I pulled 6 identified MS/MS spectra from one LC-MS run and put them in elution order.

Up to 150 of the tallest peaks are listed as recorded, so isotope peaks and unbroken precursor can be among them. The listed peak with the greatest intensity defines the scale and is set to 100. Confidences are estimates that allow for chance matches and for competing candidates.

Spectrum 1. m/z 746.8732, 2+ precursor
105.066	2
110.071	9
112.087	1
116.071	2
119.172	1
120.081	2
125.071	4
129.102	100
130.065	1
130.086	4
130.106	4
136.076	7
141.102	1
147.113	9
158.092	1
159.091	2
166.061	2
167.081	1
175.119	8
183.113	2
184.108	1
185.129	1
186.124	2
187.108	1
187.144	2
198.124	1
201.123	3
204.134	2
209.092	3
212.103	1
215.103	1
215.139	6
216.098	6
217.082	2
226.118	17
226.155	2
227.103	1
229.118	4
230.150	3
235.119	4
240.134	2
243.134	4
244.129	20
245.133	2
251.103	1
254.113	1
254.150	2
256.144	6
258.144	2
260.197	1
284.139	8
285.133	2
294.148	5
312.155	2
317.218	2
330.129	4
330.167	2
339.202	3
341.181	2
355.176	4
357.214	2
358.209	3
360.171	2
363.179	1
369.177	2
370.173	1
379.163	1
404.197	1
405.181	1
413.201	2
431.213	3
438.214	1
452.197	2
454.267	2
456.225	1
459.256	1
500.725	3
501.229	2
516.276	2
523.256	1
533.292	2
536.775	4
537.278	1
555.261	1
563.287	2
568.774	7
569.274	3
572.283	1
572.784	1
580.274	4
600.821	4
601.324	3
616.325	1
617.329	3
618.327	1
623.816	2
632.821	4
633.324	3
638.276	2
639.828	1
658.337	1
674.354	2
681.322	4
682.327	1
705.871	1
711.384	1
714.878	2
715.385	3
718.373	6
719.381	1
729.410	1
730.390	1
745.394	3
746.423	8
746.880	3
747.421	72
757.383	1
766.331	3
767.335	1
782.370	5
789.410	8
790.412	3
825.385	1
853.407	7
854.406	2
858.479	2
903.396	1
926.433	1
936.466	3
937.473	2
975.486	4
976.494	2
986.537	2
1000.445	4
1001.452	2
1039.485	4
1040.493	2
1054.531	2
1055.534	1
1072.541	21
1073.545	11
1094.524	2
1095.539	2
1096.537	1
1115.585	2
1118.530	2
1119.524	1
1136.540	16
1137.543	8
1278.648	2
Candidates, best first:
1. IDKPWATTGTQM[+15.9949]K	90%
Cleavages seen: 10 of 12 | Species: Acetivibrio thermocellus | Measured neutral mass: 1491.732 Da | Order taken from the database: I1-D2, T10-Q11
Fragment ions: y1 +K at 147.11, y2 +M[+15.9949] at 294.15, y4 +TQ at 523.26, y5 +G at 580.27, y6 +T at 681.32, y7 +T at 782.37, y8 +A at 853.41, y9 +W at 1039.49, y10 +P at 1136.54, y10++ at 568.77, y11++ +K at 632.82, b2 +ID at 229.12, b3 +K at 357.21, b4 +P at 454.27, b6 +WA at 711.38, y1-H2O at 129.10, y1-NH3 at 130.09, y2-CH4SO at 230.15, y3-CH4SO at 358.21, y3-H2O at 404.20, y3-NH3 at 405.18, y4-CH4SO at 459.26, y5-CH4SO at 516.28, y6-CH4SO at 617.33, y7-CH4SO at 718.37, y8-CH4SO at 789.41, y9-CH4SO at 975.49, y10-CH4SO at 1072.54, y10-H2O at 1118.53, y10-CH4SO++ at 536.78, y11-CH4SO++ at 600.82, y11-H2O++ at 623.82, b3-H2O at 339.20, a2 at 201.12, p-CH4SO++ at 714.88, p++ at 746.88, Imm-W at 159.09, y1-H2O 13C at 130.11, y10-CH4SO++ 13C at 537.28, y10++ 13C at 569.27, y11-CH4SO++ 13C at 601.32, y6-CH4SO 13C at 618.33, y11++ 13C at 633.32, y6 13C at 682.33, p-CH4SO++ 13C at 715.39, y7-CH4SO 13C at 719.38, y8-CH4SO 13C at 790.41, y8 13C at 854.41, y9-CH4SO 13C at 976.49, y9 13C at 1040.49, y10-CH4SO 13C at 1073.55, y10-H2O 13C at 1119.52, y10 13C at 1137.54

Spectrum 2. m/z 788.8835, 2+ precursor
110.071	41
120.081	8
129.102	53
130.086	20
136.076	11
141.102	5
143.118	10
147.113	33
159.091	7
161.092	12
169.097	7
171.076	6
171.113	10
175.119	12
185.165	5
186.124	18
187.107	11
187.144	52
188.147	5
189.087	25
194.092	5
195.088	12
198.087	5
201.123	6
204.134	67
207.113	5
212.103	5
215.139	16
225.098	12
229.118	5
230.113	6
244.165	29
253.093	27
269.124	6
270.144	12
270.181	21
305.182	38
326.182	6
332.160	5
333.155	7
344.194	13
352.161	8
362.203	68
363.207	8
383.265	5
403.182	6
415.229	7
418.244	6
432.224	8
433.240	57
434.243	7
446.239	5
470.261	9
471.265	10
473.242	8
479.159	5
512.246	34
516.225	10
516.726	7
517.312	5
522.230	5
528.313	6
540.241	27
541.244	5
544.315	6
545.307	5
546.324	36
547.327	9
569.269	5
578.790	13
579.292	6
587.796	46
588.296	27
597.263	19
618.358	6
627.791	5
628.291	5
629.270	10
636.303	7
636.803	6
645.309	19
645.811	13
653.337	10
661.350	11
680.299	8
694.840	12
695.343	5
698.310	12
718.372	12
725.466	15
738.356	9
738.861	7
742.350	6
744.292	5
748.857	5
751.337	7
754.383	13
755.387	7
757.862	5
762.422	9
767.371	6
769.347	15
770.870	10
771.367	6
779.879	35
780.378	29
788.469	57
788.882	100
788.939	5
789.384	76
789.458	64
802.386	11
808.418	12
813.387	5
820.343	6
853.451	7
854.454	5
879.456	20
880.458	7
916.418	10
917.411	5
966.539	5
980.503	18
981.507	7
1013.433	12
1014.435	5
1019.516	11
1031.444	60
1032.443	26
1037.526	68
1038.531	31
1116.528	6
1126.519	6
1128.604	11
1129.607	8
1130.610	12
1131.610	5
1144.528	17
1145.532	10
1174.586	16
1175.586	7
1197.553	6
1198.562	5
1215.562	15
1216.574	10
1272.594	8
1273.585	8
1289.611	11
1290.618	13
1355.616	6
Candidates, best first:
1. TSVDHGTAFDIAGTGK	99%
Cleavages seen: 15 of 15 | Species: Acetivibrio thermocellus | Measured neutral mass: 1575.752 Da | Order taken from the database: none
Fragment ions: y1 +K at 147.11, y2 +G at 204.13, y3 +T at 305.18, y4 +G at 362.20, y5 +A at 433.24, y6 +I at 546.32, y7 +D at 661.35, y8 +F at 808.42, y9 +A at 879.46, y10 +T at 980.50, y11 +G at 1037.53, y12 +H at 1174.59, y12++ at 587.80, y13 +D at 1289.61, y13++ at 645.31, y14++ +V at 694.84, y15++ +S at 738.36, b2 +TS at 189.09, b4 +VD at 403.18, b5 +H at 540.24, b6 +G at 597.26, b7 +T at 698.31, b8 +A at 769.35, b9 +F at 916.42, b10 +D at 1031.44, b10++ at 516.23, b11 +I at 1144.53, b12 +A at 1215.56, b13 +G at 1272.59, y1-H2O at 129.10, y1-NH3 at 130.09, y2-H2O at 186.12, y2-NH3 at 187.11, y4-H2O at 344.19, y5-H2O at 415.23, y6-H2O at 528.31, y11-H2O at 1019.52, y12-H2O++ at 578.79, y13-H2O++ at 636.30, b2-H2O at 171.08, b3-H2O at 270.14, b5-H2O at 522.23, b7-H2O at 680.30, b8-H2O at 751.34, b10-H2O at 1013.43, b11-H2O at 1126.52, b12-H2O at 1197.55, b13-H2O++ at 627.79, b14-H2O at 1355.62, a2 at 161.09, a5 at 512.25, a6 at 569.27, a11 at 1116.53, p-H2O++ at 779.88, p++ at 788.88, internal-HG at 195.09, internal-DI-CO at 201.12, internal-GTA-H2O at 212.10, internal-DH-CO at 225.10, internal-DI at 229.12, internal-GTA at 230.11, internal-DH at 253.09, internal-VDH at 352.16, Imm-H at 110.07, Imm-F at 120.08, y4 13C at 363.21, y5 13C at 434.24, b10++ 13C at 516.73, b5 13C at 541.24, y6 13C at 547.33, y12-H2O++ 13C at 579.29, y12++ 13C at 588.30, b13-H2O++ 13C at 628.29, y13-H2O++ 13C at 636.80, y13++ 13C at 645.81, y14++ 13C at 695.34, y15++ 13C at 738.86, p-H2O++ 13C at 780.38, p++ 13C at 789.38, y9 13C at 880.46, y10 13C at 981.51, b10-H2O 13C at 1014.44, b10 13C at 1032.44, y11 13C at 1038.53, b11 13C at 1145.53, y12 13C at 1175.59, b12-H2O 13C at 1198.56, b12 13C at 1216.57, y13 13C at 1290.62

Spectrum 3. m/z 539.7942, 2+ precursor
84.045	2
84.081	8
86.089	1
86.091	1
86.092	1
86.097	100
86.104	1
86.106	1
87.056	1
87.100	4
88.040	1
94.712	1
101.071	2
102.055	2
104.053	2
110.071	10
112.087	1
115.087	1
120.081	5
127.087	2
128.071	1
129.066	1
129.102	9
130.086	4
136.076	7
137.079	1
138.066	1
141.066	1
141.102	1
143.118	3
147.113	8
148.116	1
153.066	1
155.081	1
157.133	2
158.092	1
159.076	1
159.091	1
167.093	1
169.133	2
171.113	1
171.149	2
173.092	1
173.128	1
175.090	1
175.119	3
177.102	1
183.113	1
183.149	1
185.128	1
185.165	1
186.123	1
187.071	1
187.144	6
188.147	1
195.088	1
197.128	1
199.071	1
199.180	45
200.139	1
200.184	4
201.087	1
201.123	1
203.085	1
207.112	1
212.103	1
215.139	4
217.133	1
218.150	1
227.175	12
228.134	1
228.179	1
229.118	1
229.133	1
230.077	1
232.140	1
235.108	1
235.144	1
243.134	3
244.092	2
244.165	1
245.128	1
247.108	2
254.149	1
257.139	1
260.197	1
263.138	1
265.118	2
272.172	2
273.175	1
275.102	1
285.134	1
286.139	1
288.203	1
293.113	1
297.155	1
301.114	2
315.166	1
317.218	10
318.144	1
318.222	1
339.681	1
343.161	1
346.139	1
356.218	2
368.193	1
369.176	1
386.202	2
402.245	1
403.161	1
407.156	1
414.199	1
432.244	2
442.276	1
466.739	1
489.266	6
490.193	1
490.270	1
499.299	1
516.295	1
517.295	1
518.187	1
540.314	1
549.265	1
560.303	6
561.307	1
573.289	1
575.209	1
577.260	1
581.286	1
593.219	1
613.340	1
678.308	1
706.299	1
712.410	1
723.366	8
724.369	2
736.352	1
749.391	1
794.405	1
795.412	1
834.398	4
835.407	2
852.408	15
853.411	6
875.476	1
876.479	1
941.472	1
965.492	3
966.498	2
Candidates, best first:
1. IIEYAGDGIK	99%
Cleavages seen: 9 of 9 | Species: Acetivibrio thermocellus | Measured neutral mass: 1077.574 Da | Order taken from the database: none
Fragment ions: y1 +K at 147.11, y2 +I at 260.20, y3 +G at 317.22, y4 +D at 432.24, y5 +G at 489.27, y6 +A at 560.30, y7 +Y at 723.37, y8 +E at 852.41, y9 +I at 965.49, b2 +II at 227.18, b3 +E at 356.22, y1-H2O at 129.10, y1-NH3 at 130.09, y8-H2O at 834.40, a2 at 199.18, internal-AG-CO at 101.07, internal-AG at 129.07, internal-GI-CO at 143.12, internal-GI at 171.11, internal-YA-CO at 207.11, internal-IE-CO at 215.14, internal-GDG at 230.08, internal-YA at 235.11, internal-IE at 243.13, internal-AGD at 244.09, internal-EY-CO at 265.12, internal-EY-H2O at 275.10, internal-DGI at 286.14, internal-EY at 293.11, internal-AGDG at 301.11, internal-GDGI at 343.16, internal-YAGD at 407.16, Imm-E-H2O at 84.05, Imm-K-NH3 at 84.08, Imm-L/I at 86.10, Imm-D at 88.04, Imm-E at 102.06, Imm-Y at 136.08, Imm-Y 13C at 137.08, y1 13C at 148.12, a2 13C at 200.18, b2 13C at 228.18, y3 13C at 318.22, y5 13C at 490.27, y6 13C at 561.31, y7 13C at 724.37, y8-H2O 13C at 835.41, y8 13C at 853.41, y9 13C at 966.50

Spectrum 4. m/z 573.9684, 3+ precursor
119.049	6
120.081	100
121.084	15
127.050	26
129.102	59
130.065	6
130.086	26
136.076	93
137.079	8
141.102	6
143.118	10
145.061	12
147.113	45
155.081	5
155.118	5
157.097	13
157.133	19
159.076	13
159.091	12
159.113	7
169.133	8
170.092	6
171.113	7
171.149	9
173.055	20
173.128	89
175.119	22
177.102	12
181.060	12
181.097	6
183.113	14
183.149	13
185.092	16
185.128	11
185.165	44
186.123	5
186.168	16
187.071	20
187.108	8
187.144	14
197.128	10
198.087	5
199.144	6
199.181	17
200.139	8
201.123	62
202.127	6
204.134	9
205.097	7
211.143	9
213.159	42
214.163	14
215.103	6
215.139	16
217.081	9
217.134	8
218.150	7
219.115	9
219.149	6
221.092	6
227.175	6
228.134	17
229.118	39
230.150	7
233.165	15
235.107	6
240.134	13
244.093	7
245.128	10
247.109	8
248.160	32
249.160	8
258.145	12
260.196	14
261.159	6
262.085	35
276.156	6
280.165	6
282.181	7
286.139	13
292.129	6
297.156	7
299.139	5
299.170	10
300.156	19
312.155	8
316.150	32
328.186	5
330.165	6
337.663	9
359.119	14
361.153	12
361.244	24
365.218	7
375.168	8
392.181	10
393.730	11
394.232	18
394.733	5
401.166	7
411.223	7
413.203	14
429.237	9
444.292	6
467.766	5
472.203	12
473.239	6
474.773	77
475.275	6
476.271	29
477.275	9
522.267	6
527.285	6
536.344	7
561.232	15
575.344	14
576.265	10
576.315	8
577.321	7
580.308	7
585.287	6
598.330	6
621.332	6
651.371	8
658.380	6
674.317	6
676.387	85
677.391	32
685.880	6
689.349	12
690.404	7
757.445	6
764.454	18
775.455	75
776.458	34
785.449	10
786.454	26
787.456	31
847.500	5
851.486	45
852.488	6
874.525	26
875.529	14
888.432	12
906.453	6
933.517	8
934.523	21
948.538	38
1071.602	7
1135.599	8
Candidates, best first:
1. GDIDAINM[+15.9949]VVTVDLTK	99%
Cleavages seen: 12 of 15 | Species: Coprothermobacter proteolyticus | Measured neutral mass: 1718.883 Da | Order taken from the database: G1-D2, N7-M8, T11-V12
Fragment ions: y1 +K at 147.11, y2 +T at 248.16, y3 +L at 361.24, y4 +D at 476.27, y6 +TV at 676.39, y7 +V at 775.46, y8 +V at 874.53, y10 +NM[+15.9949] at 1135.60, b2 +GD at 173.06, b3 +I at 286.14, b4 +D at 401.17, b5 +A at 472.20, b6 +I at 585.29, y1-H2O at 129.10, y1-NH3 at 130.09, y2-H2O at 230.15, y6-H2O at 658.38, y7-H2O at 757.45, y10-CH4SO at 1071.60, a2 at 145.06, a3 at 258.15, internal-AIN at 299.17, internal-IDA at 300.16, internal-DLT-H2O at 312.16, internal-TVD at 316.15, internal-VDL at 328.19, internal-DLT at 330.17, internal-NM[+15.9949]V at 361.15, internal-INM[+15.9949] at 375.17, y4 13C at 477.28, y6 13C at 677.39, y7 13C at 776.46, y8 13C at 875.53

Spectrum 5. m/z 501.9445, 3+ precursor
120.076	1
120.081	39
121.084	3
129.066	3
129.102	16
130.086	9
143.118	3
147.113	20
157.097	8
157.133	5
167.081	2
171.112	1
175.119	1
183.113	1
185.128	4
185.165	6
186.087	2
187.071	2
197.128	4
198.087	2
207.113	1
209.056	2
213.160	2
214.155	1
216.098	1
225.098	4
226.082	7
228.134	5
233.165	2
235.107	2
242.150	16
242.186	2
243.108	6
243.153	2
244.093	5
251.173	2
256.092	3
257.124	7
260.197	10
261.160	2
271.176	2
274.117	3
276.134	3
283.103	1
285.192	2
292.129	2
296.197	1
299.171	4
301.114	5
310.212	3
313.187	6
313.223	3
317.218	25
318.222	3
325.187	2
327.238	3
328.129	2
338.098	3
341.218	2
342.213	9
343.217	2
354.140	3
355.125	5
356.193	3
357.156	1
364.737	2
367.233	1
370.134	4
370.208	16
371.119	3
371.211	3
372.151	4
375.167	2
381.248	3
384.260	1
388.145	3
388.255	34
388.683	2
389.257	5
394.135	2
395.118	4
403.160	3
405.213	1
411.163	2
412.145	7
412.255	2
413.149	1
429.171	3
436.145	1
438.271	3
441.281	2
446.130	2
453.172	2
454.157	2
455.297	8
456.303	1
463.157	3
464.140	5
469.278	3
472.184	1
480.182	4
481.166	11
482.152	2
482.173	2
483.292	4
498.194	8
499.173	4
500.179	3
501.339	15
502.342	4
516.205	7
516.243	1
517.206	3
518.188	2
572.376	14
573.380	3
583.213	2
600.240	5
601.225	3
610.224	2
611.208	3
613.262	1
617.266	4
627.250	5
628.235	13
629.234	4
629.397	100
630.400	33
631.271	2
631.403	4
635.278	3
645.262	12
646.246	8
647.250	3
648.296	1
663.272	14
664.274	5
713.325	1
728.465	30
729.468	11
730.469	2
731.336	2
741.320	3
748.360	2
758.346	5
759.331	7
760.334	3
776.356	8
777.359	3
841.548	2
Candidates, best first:
1. QNEGSFLVGAIAGLK	99%
Cleavages seen: 13 of 14 | Species: Coprothermobacter proteolyticus | Measured neutral mass: 1502.812 Da | Order taken from the database: Q1-N2
Fragment ions: y1 +K at 147.11, y2 +L at 260.20, y3 +G at 317.22, y4 +A at 388.26, y5++ +I at 251.17, y6 +A at 572.38, y7 +G at 629.40, y8 +V at 728.47, y8++ at 364.74, y9 +L at 841.55, b2 +QN at 243.11, b3 +E at 372.15, b4 +G at 429.17, b5 +S at 516.21, b6 +F at 663.27, b7 +L at 776.36, y1-H2O at 129.10, y1-NH3 at 130.09, y2-H2O at 242.19, b2-H2O at 225.10, b2-NH3 at 226.08, b3-H2O at 354.14, b3-NH3 at 355.13, b4-H2O at 411.16, b4-NH3 at 412.15, b5-H2O at 498.19, b5-NH3 at 499.17, b6-H2O at 645.26, b6-NH3 at 646.25, b7-H2O at 758.35, b7-NH3 at 759.33, a6 at 635.28, a7 at 748.36, internal-GA at 129.07, internal-GL-CO at 143.12, internal-VG at 157.10, internal-AI-CO at 157.13, internal-GL at 171.11, internal-AI at 185.13, internal-LV-CO at 185.17, internal-EG at 187.07, internal-SF-CO at 207.11, internal-LV at 213.16, internal-NE-CO at 216.10, internal-VGA at 228.13, internal-FL-CO at 233.17, internal-SF at 235.11, internal-GAI at 242.15, internal-NE at 244.09, internal-FL at 261.16, internal-GSF-H2O at 274.12, internal-NEG-H2O at 283.10, internal-GSF at 292.13, internal-NEG at 301.11, internal-GAIA at 313.19, internal-LVGA at 341.22, internal-NEGS at 388.15, internal-GSFL at 405.21, Imm-F at 120.08, Imm-F 13C at 121.08, internal-GAI 13C at 243.15, y3 13C at 318.22, y4 13C at 389.26, b4-NH3 13C at 413.15, b5 13C at 517.21, y6 13C at 573.38, y7 13C at 630.40, y7 13C2 at 631.40, b6-NH3 13C at 647.25, b6 13C at 664.27, y8 13C at 729.47, y8 13C2 at 730.47, b7-NH3 13C at 760.33, b7 13C at 777.36

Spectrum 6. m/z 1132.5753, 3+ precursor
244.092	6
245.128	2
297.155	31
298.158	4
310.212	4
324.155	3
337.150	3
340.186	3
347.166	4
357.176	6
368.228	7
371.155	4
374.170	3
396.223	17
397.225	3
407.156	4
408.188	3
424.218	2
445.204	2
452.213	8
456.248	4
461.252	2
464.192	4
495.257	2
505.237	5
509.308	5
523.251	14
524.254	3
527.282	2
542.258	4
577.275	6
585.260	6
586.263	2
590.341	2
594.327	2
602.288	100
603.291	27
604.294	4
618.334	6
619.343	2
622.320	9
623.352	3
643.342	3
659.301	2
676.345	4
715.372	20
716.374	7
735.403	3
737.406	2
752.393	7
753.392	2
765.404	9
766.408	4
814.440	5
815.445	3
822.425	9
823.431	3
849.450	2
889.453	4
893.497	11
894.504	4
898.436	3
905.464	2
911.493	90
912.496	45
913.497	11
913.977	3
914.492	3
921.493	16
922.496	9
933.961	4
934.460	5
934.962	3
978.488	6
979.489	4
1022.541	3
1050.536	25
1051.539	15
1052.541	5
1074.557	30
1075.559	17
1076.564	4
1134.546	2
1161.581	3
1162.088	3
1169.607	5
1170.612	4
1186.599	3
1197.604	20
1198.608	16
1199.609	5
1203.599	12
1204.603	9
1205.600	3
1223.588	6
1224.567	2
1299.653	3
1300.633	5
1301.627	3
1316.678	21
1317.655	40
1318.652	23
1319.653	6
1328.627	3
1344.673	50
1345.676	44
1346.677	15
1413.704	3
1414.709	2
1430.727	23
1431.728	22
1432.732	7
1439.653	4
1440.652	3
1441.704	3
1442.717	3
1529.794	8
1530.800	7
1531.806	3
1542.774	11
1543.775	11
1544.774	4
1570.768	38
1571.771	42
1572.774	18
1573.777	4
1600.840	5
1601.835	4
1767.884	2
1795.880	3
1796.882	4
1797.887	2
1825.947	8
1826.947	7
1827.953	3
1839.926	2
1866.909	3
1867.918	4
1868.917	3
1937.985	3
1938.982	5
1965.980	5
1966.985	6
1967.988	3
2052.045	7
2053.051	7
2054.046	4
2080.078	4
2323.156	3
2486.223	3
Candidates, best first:
1. RFNSLFGVEFFPEPQAVLNEYPVLPGTDGR	99%
Cleavages seen: 19 of 29 | Species: Coprothermobacter proteolyticus | Measured neutral mass: 3394.704 Da | Order taken from the database: R1-L5, P12-E13, P14-Q15, L18-N19, G26-T27, D28-R30
Fragment ions: y3 +DGR at 347.17, y5 +GT at 505.24, y6 +P at 602.29, y7 +L at 715.37, y8 +V at 814.44, y9 +P at 911.49, y9++ at 456.25, y10 +Y at 1074.56, y11 +E at 1203.60, y13 +LN at 1430.73, y14 +V at 1529.79, y15 +A at 1600.84, y17 +PQ at 1825.95, y19 +PE at 2052.05, b5 at 618.33, b6 +F at 765.40, b7 +G at 822.43, b8 +V at 921.49, b8++ at 461.25, b9 +E at 1050.54, b10 +F at 1197.60, b11 +F at 1344.67, b13 +PE at 1570.77, b15 +PQ at 1795.88, b15++ at 898.44, b16 +A at 1866.91, b16++ at 933.96, b17 +V at 1965.98, b20++ +LNE at 1161.58, y6-NH3 at 585.26, y13-NH3 at 1413.70, a5 at 590.34, a6 at 737.41, a8 at 893.50, a9 at 1022.54, a10 at 1169.61, a11 at 1316.68, a13 at 1542.77, a15 at 1767.88, a17 at 1937.99, internal-NE at 244.09, internal-FP at 245.13, internal-PQA at 297.16, internal-PVL at 310.21, internal-PEP at 324.16, internal-LNE at 357.18, internal-PGTD at 371.16, internal-FPE at 374.17, internal-PQAV at 396.22, internal-NEY at 407.16, internal-PEPQ at 452.21, internal-PQAVL at 509.31, internal-VEFF at 523.25, internal-PEPQAV at 622.32, internal-PQAVLN at 623.35, internal-PQA 13C at 298.16, internal-PQAV 13C at 397.23, internal-VEFF 13C at 524.25, y6-NH3 13C at 586.26, y6 13C at 603.29, y6 13C2 at 604.29, b5 13C at 619.34, y7 13C at 716.37, b6 13C at 766.41, y8 13C at 815.45, b7 13C at 823.43, a8 13C at 894.50, y9 13C at 912.50, y9 13C2 at 913.50, y9 13C3 at 914.49, b8 13C at 922.50, b16++ 13C at 934.46, b16++ 13C2 at 934.96, b9 13C at 1051.54, b9 13C2 at 1052.54, y10 13C at 1075.56, y10 13C2 at 1076.56, b20++ 13C at 1162.09, a10 13C at 1170.61, b10 13C at 1198.61, b10 13C2 at 1199.61, y11 13C at 1204.60, y11 13C2 at 1205.60, b11 13C at 1345.68, b11 13C2 at 1346.68, y13-NH3 13C at 1414.71, y13 13C at 1431.73, y13 13C2 at 1432.73, y14 13C at 1530.80, y14 13C2 at 1531.81, a13 13C at 1543.78, a13 13C2 at 1544.77, b13 13C at 1571.77, b13 13C2 at 1572.77, b13 13C3 at 1573.78, y15 13C at 1601.84, b15 13C at 1796.88, b15 13C2 at 1797.89, y17 13C at 1826.95, y17 13C2 at 1827.95, b16 13C at 1867.92, b16 13C2 at 1868.92, a17 13C at 1938.98, b17 13C at 1966.99, b17 13C2 at 1967.99, y19 13C at 2053.05, y19 13C2 at 2054.05

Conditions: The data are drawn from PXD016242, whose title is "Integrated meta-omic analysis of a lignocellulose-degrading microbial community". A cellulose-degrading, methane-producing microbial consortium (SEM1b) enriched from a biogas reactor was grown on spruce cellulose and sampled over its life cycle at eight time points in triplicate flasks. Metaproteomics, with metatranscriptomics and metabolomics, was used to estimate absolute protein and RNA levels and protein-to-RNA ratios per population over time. Conditions of this sample: organism: SEM1b microbial consortium (Ruminiclostridium thermocellum, Coprothermobacter proteolyticus, Methanothermobacter thermautotrophicus and others); material: cells from culture; medium: spruce cellulose medium; time: 13 h. The digest was prepared with trypsin. MS2 spectra: HCD, acquired on Q Exactive.